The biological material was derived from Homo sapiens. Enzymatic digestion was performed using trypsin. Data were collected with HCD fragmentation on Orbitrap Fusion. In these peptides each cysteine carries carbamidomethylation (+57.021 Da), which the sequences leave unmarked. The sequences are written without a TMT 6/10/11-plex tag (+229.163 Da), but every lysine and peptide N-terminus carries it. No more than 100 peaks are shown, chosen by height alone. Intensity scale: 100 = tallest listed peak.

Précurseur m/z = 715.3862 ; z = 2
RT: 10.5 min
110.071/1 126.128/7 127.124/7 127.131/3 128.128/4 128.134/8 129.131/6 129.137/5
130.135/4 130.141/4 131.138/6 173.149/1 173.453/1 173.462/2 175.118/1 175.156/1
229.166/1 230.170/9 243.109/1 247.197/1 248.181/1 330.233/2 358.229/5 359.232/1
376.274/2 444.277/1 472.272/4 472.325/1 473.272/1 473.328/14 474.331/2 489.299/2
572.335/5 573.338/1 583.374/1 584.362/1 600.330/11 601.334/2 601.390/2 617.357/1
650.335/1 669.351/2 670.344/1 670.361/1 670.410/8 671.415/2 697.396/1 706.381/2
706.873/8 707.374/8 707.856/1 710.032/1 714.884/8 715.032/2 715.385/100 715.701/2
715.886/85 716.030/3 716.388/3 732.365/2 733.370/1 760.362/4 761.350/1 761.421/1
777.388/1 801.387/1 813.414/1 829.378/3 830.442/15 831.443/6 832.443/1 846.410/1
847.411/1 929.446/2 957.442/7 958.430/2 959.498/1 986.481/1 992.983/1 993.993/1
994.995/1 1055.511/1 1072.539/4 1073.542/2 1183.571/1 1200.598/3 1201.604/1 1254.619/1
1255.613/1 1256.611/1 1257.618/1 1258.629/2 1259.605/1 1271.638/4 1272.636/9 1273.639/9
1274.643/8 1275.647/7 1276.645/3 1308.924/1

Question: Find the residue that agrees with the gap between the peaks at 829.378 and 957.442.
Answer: gap=128.064; residue=glutamine (Q); residue mass=128.059

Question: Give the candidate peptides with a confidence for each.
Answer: YFQ[Deamidated]CQPK
Assignment confidence: highly likely

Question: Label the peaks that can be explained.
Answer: {"126.128": "reporter ion", "127.124": "reporter ion", "127.131": "reporter ion", "128.128": "reporter ion", "128.134": "reporter ion", "129.131": "reporter ion", "129.137": "reporter ion", "130.135": "reporter ion", "130.141": "reporter ion", "131.138": "reporter ion", "230.170": "whole tag", "376.274": "y_1", "473.328": "y_2", "474.331": "y_2 iso1", "584.362": "y_3-NH3", "601.390": "y_3", "669.351": "b_3", "706.381": "precursor-H2O++", "706.873": "precursor-NH3++", "707.374": "precursor-NH3++ iso1", "715.385": "precursor++", "715.886": "precursor++ iso1", "716.388": "precursor++ iso2", "761.421": "y_4", "801.387": "a_4", "829.378": "b_4", "929.446": "a_5", "957.442": "b_5"}

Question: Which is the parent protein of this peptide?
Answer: CAP-Gly domain-containing linker protein 1 (CLIP1, P30622), residues 262 to 268.

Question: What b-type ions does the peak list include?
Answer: b3, b4 and b5.